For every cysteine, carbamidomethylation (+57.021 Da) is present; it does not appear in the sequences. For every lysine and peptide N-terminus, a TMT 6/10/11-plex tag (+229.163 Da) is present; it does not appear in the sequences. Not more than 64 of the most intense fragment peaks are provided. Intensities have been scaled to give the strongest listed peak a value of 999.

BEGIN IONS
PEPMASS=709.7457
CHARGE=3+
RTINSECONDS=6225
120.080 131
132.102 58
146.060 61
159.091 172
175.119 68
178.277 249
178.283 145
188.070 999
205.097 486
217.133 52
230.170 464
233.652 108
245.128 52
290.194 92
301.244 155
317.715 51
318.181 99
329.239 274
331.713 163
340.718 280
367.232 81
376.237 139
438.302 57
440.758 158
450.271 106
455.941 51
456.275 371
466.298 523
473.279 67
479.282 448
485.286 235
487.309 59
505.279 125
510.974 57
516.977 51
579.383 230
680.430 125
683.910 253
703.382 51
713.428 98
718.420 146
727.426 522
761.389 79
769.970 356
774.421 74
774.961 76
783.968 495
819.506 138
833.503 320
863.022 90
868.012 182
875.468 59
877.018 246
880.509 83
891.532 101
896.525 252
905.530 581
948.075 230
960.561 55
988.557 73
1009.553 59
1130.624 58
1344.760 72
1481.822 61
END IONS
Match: VHLTAEEKSLVSGLW (prob. 99%)
Modifications: only the fixed ones
Formula: C92[13C]8H161N21[15N]2O27
Calculated mass: 2126.2141 Da
Intensity explained: 60%
Cleavages seen: 14 of 14
Observed mass: 2126.215 Da
Termini: one end was not made by the enzyme
Order not fixed by the main ion series: none
Identified fragments: immonium W 159.091, y1 205.097, tag ion 230.170, b2^2 233.652, b3^2 290.194, a1 301.244, y2 318.181, b1 329.239, b4-18^2 331.713, b4^2 340.718, b5-18^2 367.232, b5^2 376.237, a2 438.302, b6^2 440.758, b2 466.298, internal EK 487.309, b7^2 505.279, b3 579.383, b4 680.430, b8^2 683.910, internal EEKS 703.382, b9-18^2 718.420, b9^2 727.426, b10-18^2 774.961, b10^2 783.968, b11^2 833.503, b12-18^2 868.012, b12^2 877.018, b6 880.509, b13-18^2 896.525, b13^2 905.530, b7 1009.553

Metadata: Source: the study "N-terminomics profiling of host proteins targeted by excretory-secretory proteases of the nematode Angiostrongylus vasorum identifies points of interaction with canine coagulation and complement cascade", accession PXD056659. The study covers Canis lupus familiaris and Angiostrongylus vasorum. The sample: material: plasma (citrate); health: healthy; tmt channels: Angiostrongylus vasorum ESP-treated and PBS control, 5 dogs each; extract: post-polymer N-terminal peptides (TAILS). The proteins were cleaved with trypsin. MS instrument: Orbitrap Fusion Lumos | fragmentation: HCD.